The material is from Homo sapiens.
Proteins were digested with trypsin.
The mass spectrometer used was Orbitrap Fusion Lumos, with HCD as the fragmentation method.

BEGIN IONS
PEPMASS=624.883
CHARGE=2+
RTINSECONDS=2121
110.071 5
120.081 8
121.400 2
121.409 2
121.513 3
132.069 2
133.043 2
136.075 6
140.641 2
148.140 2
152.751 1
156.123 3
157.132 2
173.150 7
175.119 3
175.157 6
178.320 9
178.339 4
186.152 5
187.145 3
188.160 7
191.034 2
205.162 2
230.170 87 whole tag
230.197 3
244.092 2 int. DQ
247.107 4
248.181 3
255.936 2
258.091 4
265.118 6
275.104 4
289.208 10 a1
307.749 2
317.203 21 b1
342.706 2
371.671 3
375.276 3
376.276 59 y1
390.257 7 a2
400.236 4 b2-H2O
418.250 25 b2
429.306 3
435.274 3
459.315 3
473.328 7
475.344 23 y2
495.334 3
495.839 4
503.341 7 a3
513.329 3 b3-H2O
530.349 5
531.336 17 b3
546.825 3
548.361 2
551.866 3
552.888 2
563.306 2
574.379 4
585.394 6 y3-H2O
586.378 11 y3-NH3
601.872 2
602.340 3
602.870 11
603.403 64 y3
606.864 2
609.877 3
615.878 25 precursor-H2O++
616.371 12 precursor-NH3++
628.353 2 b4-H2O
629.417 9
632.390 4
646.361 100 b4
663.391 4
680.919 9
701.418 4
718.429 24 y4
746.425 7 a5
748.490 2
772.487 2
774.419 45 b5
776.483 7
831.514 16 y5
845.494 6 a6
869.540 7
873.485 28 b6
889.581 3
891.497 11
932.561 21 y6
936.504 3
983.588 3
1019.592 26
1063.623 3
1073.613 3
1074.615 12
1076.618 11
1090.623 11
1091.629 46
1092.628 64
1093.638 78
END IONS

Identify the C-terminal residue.
Lysine (K).

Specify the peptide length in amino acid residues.
Its length is 7 residues.

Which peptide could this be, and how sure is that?
(tmt)-STLDQVK(tmt) (confidence 99%)

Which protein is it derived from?
Zinc finger matrin-type protein 2 (ZMAT2, Q96NC0), residues 117 to 123.

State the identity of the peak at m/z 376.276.
mz=376.276; ion=y1; description=the last residue (K), charge 1+

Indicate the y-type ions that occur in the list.
y1, y2, y3, y4, y5 and y6.